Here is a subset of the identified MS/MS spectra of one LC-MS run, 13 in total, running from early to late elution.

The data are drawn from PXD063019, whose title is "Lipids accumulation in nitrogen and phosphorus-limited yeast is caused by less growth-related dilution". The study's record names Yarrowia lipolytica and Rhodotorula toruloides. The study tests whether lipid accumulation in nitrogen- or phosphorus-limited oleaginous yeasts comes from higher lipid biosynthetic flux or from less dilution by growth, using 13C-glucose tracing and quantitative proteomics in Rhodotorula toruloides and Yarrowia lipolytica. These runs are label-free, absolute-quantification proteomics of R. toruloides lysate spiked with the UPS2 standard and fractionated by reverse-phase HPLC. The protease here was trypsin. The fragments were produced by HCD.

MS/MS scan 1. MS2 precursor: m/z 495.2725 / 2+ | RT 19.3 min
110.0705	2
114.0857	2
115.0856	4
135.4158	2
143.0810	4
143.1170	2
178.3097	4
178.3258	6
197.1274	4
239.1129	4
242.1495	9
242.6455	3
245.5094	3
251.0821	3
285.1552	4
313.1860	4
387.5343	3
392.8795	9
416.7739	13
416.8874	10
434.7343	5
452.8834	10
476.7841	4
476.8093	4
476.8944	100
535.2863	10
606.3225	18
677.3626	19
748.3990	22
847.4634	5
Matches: {"AAVAAASSSVR": "99%"}
Explained peaks:
748.3990 → y8
677.3626 → y7
606.3225 → y6
535.2863 → y5
242.1495 → b3
847.4634 → y9
143.0810 → b2
313.1860 → b4
115.0856 → a2

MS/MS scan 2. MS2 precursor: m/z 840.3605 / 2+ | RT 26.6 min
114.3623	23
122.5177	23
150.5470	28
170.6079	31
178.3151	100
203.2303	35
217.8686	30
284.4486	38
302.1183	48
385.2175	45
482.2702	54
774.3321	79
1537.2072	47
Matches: {"(+42.01)-MQSDM(+15.99)QQQYPHTK": "90%"}
Explained peaks:
482.2702 → y4
302.1183 → b2
385.2175 → y3

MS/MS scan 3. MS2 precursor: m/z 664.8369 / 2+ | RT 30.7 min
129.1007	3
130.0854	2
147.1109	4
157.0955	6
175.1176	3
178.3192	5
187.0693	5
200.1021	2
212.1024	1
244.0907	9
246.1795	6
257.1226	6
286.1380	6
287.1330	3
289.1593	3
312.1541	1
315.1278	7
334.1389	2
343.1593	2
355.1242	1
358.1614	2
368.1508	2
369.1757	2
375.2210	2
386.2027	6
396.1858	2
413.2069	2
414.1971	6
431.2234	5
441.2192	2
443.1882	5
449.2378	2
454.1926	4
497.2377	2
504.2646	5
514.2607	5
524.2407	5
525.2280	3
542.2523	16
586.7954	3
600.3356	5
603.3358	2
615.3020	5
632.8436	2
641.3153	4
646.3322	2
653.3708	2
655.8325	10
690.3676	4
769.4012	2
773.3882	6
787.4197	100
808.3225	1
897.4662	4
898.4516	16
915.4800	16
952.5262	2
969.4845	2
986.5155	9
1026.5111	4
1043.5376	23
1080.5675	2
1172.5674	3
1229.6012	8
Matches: {"VGEGAQPSVEEVK": "99%"}
Explained peaks:
787.4197 → y7
1043.5376 → y10
542.2523 → b6
898.4516 → y8-NH3
915.4800 → y8
655.8325 → p-H2O(2+)
244.0907 → internal-GEG
986.5155 → y9
1229.6012 → y12
315.1278 → internal-GEGA
414.1971 → b5
157.0955 → b2
286.1380 → b3
257.1226 → internal-GAQ
386.2027 → a5
246.1795 → y2
187.0693 → internal-GE
524.2407 → b6-H2O
514.2607 → a6
504.2646 → y4
615.3020 → y12(2+)
897.4662 → y8-H2O
641.3153 → internal-PSVEEV
1026.5111 → y10-NH3
147.1109 → y1
690.3676 → y6
129.1007 → a2
1172.5674 → y11
525.2280 → b6-NH3
586.7954 → y11(2+)
396.1858 → b5-H2O
343.1593 → b4
769.4012 → y7-H2O
449.2378 → y8-H2O(2+)
130.0854 → y1-NH3
375.2210 → y3
358.1614 → internal-VEE
200.1021 → internal-AQ
603.3358 → y5
969.4845 → y9-NH3

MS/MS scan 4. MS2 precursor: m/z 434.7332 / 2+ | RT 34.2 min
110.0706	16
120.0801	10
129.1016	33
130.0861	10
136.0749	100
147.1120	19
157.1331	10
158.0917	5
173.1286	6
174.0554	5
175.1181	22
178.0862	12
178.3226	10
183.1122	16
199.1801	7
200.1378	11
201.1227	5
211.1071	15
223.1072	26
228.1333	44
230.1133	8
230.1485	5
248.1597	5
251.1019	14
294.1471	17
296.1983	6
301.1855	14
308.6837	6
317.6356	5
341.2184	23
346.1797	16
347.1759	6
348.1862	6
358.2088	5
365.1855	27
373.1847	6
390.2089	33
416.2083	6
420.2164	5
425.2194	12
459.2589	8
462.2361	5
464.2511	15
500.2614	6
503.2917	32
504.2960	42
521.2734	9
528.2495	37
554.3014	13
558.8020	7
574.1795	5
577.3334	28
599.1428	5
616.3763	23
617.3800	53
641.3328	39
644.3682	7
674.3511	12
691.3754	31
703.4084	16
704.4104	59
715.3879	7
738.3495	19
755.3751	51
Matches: {"INLYAM(+15.99)K": "99%"}
Explained peaks:
136.0749 → Y immonium
755.3751 → y6
228.1333 → b2
641.3328 → y5
528.2495 → y4
129.1016 → y1-H2O
691.3754 → y6-CH4SO
577.3334 → y5-CH4SO
365.1855 → y3
341.2184 → b3
147.1120 → y1
738.3495 → y6-NH3
294.1471 → y2
211.1071 → b2-NH3
464.2511 → y4-CH4SO
301.1855 → y3-CH4SO
200.1378 → a2
130.0861 → y1-NH3
347.1759 → y3-H2O
462.2361 → internal-NLYA
230.1485 → y2-CH4SO

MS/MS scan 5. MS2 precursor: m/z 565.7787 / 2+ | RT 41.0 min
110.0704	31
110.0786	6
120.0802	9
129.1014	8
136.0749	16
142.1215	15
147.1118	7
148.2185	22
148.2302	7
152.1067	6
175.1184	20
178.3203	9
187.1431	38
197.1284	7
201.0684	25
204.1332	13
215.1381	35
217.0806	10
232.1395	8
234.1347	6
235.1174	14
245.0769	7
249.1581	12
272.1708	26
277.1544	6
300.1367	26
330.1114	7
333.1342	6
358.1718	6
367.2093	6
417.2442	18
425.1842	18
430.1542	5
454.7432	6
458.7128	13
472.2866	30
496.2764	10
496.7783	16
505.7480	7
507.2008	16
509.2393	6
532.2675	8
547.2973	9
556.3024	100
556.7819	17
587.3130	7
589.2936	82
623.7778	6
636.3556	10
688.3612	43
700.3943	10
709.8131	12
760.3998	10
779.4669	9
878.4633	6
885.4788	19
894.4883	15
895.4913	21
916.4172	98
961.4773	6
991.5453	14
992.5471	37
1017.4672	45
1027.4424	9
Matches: {"LTC(+125.05)VGDGGVGK": "99%"}
Explained peaks:
916.4172 → y9
589.2936 → y7
1017.4672 → y10
688.3612 → y8
187.1431 → a2
215.1381 → b2
417.2442 → y5
425.1842 → b3-H2O
458.7128 → y9(2+)
204.1332 → y2
129.1014 → y1-H2O
532.2675 → y6
197.1284 → b2-H2O
147.1118 → y1
509.2393 → y10(2+)

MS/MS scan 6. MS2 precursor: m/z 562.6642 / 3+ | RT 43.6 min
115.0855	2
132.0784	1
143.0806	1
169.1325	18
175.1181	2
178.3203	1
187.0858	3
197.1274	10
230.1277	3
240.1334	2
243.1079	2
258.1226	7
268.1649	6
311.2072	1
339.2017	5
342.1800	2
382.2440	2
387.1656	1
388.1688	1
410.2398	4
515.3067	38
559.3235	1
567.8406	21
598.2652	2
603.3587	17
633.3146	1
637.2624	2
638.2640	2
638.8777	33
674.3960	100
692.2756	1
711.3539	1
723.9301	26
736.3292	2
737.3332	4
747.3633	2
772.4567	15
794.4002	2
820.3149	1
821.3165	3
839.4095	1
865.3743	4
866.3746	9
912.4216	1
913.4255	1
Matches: {"AAPVAAAPVAAARPSPIR": "90%"}
Explained peaks:
674.3960 → y14(2+)
515.3067 → y16(3+)
638.8777 → y13(2+)
723.9301 → y15(2+)
567.8406 → y11(2+)
169.1325 → internal-PV-CO
603.3587 → y12(2+)
772.4567 → y16(2+)
197.1274 → internal-PV
268.1649 → internal-APV
339.2017 → b4
410.2398 → b5
175.1181 → y1
240.1334 → b3
115.0855 → a2
382.2440 → a5
143.0806 → b2
311.2072 → a4
559.3235 → b13(2+)

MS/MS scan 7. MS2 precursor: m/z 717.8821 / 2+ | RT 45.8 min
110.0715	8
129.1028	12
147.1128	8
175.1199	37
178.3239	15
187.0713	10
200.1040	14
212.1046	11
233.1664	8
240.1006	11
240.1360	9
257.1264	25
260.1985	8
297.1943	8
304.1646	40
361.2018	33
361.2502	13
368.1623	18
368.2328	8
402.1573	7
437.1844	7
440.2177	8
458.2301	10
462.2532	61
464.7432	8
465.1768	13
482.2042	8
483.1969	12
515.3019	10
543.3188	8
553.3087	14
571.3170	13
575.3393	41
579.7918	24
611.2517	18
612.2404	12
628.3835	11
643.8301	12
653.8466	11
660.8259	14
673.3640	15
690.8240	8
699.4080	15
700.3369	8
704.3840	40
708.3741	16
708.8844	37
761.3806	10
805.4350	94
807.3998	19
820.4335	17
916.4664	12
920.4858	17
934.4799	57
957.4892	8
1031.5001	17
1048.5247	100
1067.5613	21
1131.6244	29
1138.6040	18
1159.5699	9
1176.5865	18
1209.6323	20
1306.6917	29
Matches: {"KPAAFISTISDER": "99%"}
Explained peaks:
304.1646 → y2
175.1199 → y1
708.8844 → p-H2O(2+)
1131.6244 → b11
1306.6917 → y12
1067.5613 → y9
1209.6323 → y11
807.3998 → y7
1138.6040 → y10
920.4858 → y8
628.3835 → b6
653.8466 → y12(2+)
515.3019 → b5
240.1360 → internal-PAA
368.2328 → b4
297.1943 → b3
402.1573 → y3-NH3

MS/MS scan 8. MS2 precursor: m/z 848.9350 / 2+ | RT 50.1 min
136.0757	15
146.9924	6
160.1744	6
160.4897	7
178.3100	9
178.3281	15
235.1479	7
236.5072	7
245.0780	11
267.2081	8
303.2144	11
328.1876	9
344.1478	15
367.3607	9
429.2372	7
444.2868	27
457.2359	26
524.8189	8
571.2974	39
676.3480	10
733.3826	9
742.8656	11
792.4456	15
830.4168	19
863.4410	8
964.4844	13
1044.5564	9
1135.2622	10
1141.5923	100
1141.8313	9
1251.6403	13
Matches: {"VLDEVPHDNLFDRK": "90%"}
Explained peaks:
1141.5923 → y9
571.2974 → y9(2+)
457.2359 → b4
792.4456 → y6
344.1478 → internal-DEV
245.0780 → internal-DE
742.8656 → y12(2+)
303.2144 → y2
676.3480 → y11-H2O(2+)
328.1876 → b3
429.2372 → a4

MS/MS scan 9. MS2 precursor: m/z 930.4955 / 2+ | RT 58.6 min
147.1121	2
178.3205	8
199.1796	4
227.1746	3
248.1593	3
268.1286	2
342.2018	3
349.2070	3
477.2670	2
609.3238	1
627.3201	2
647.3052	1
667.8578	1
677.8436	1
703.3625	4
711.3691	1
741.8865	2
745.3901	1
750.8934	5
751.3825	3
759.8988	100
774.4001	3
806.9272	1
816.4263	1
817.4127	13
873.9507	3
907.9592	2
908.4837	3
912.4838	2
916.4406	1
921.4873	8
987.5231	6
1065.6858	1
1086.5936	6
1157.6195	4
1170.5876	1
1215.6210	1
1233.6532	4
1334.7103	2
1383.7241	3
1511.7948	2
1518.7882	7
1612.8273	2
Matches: {"LLDPSTFVGRAPEQTTK": "99%"}
Explained peaks:
759.8988 → y14(2+)
817.4127 → y15(2+)
921.4873 → p-H2O(2+)
1518.7882 → y14
1086.5936 → b10
987.5231 → y9
750.8934 → y14-H2O(2+)
1233.6532 → y11
703.3625 → y6
1157.6195 → b11
199.1796 → a2
342.2018 → b3
248.1593 → y2
751.3825 → y14-NH3(2+)
349.2070 → y3
227.1746 → b2
1383.7241 → b13
873.9507 → y16(2+)
774.4001 → b7
1511.7948 → b14
1334.7103 → y12
1612.8273 → b15
477.2670 → y4
147.1121 → y1
912.4838 → b9-H2O
806.9272 → b15(2+)
667.8578 → y12(2+)
711.3691 → y13(2+)
609.3238 → b6-H2O

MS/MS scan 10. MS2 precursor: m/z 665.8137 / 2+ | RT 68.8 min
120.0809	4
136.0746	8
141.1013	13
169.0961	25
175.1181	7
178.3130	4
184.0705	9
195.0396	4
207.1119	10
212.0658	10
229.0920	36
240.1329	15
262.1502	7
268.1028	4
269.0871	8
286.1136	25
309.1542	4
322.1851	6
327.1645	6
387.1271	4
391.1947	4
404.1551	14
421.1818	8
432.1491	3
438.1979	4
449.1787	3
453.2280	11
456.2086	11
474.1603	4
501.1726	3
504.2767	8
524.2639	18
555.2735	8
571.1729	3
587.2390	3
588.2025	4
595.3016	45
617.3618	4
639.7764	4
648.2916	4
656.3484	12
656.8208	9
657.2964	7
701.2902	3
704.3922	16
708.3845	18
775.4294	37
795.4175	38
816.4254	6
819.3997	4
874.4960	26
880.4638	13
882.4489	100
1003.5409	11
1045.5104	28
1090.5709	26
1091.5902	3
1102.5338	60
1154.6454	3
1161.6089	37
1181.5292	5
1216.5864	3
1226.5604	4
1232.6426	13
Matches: {"NNGYSSIAAMFR": "99%"}
Explained peaks:
882.4489 → y8
1102.5338 → y10
595.3016 → y5
795.4175 → y7
229.0920 → b2
1045.5104 → y9
286.1136 → b3
708.3845 → y6
524.2639 → y4
453.2280 → y3
212.0658 → b2-NH3
421.1818 → a4
269.0871 → b3-NH3
136.0746 → Y immonium
175.1181 → y1
657.2964 → p-NH3(2+)
322.1851 → y2
120.0809 → F immonium
268.1028 → b3-H2O
1216.5864 → y11
449.1787 → b4
432.1491 → b4-NH3

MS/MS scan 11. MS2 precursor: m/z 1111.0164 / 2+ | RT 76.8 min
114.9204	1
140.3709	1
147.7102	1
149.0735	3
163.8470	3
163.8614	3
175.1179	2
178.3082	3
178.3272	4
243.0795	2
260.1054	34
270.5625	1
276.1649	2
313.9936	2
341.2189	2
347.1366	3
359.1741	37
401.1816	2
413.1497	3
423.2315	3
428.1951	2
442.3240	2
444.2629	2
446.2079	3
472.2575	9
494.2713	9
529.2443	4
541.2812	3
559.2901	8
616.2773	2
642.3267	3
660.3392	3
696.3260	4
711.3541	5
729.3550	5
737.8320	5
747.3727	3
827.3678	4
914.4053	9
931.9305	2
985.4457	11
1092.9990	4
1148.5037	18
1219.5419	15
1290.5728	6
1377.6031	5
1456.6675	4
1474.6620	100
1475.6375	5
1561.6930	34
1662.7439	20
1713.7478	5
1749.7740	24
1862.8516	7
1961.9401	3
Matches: {"MQVLSTSPSAAYASMSDAFTR": "99%"}
Explained peaks:
1474.6620 → y14
359.1741 → b3
260.1054 → b2
1561.6930 → y15
1749.7740 → y17
1662.7439 → y16
1148.5037 → y10
1219.5419 → y11
985.4457 → y9
914.4053 → y8
494.2713 → y4
472.2575 → b4
559.2901 → b5
1862.8516 → y18
1290.5728 → y12
1377.6031 → y13
729.3550 → b7-H2O
737.8320 → y14(2+)
696.3260 → y6
1456.6675 → y14-H2O
827.3678 → y7
541.2812 → b5-H2O
747.3727 → b7
1961.9401 → y19
423.2315 → y3
660.3392 → b6
642.3267 → b6-H2O
243.0795 → b2-NH3
444.2629 → a4
931.9305 → y18(2+)
341.2189 → internal-QVL
175.1179 → y1
276.1649 → y2

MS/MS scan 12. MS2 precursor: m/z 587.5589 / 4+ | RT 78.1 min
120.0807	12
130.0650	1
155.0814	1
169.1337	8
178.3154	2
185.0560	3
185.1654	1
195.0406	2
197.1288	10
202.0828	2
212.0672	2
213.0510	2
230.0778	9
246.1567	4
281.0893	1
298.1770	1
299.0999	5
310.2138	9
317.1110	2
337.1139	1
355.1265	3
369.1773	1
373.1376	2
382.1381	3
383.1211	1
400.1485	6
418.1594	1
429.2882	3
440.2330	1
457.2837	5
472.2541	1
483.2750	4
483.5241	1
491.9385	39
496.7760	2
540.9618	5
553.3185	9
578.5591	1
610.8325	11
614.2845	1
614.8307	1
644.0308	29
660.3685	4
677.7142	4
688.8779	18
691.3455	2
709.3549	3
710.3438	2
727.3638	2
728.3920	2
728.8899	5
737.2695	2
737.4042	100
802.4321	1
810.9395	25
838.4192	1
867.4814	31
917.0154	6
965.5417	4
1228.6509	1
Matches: {"DNSTPVLFPGVDLLNHRPEAR": "99%"}
Explained peaks:
737.4042 → y13(2+)
491.9385 → y13(3+)
867.4814 → y15(2+)
644.0308 → y17(3+)
810.9395 → y14(2+)
688.8779 → y12(2+)
120.0807 → F immonium
610.8325 → y10(2+)
197.1288 → internal-PV
310.2138 → internal-PVL
553.3185 → y9(2+)
230.0778 → b2
169.1337 → internal-PV-CO
400.1485 → b4-H2O
917.0154 → y16(2+)
728.8899 → y13-NH3(2+)
299.0999 → b3-H2O
540.9618 → y14(3+)
457.2837 → internal-PVLF
246.1567 → y2
677.7142 → y18(3+)
965.5417 → y17(2+)
660.3685 → y11(2+)
709.3549 → b7-H2O
212.0672 → b2-H2O
213.0510 → b2-NH3
727.3638 → b7
496.7760 → y8(2+)
710.3438 → b7-NH3
728.3920 → y13-H2O(2+)
202.0828 → a2
317.1110 → b3
802.4321 → y14-NH3(2+)
155.0814 → internal-PG
472.2541 → y4
440.2330 → y7(2+)
418.1594 → b4
369.1773 → internal-PGVD
614.2845 → b6
298.1770 → internal-TPV

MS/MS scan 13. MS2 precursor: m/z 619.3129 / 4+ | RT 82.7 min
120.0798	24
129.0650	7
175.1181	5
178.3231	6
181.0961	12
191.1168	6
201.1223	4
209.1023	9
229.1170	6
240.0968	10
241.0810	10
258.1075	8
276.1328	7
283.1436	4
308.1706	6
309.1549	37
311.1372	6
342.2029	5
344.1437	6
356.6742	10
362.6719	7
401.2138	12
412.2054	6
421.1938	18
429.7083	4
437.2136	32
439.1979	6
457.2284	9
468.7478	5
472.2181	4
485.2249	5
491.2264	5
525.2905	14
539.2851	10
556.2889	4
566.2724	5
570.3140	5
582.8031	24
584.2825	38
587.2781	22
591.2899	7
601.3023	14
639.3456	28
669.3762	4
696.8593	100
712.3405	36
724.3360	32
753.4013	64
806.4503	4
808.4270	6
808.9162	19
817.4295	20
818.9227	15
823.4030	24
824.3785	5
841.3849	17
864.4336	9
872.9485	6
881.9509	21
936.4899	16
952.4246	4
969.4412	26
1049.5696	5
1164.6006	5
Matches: {"HAVEFQEQIDLDLLVHGEPER": "99%"}
Explained peaks:
696.8593 → y12(2+)
753.4013 → y13(2+)
584.2825 → b5
712.3405 → b6
437.2136 → b4
724.3360 → y6
639.3456 → y11(2+)
969.4412 → b8
120.0798 → F immonium
582.8031 → y10(2+)
823.4030 → y7
587.2781 → y5
881.9509 → y15(2+)
817.4295 → y14(2+)
808.9162 → y14-NH3(2+)
421.1938 → b7(2+)
841.3849 → b7
936.4899 → y8
525.2905 → y9(2+)
401.2138 → y3
240.0968 → internal-QE-H2O
356.6742 → b6(2+)
209.1023 → b2
457.2284 → internal-IDLD
258.1075 → internal-QE
362.6719 → y6(2+)
276.1328 → internal-FQ
229.1170 → internal-VE
308.1706 → b3
412.2054 → y7(2+)
872.9485 → y15-H2O(2+)
344.1437 → internal-DLD
808.4270 → y14-H2O(2+)
1164.6006 → y10
1049.5696 → y9
485.2249 → b8(2+)
468.7478 → y8(2+)
342.2029 → internal-IDL
566.2724 → b5-H2O
175.1181 → y1
201.1223 → internal-VE-CO
556.2889 → a5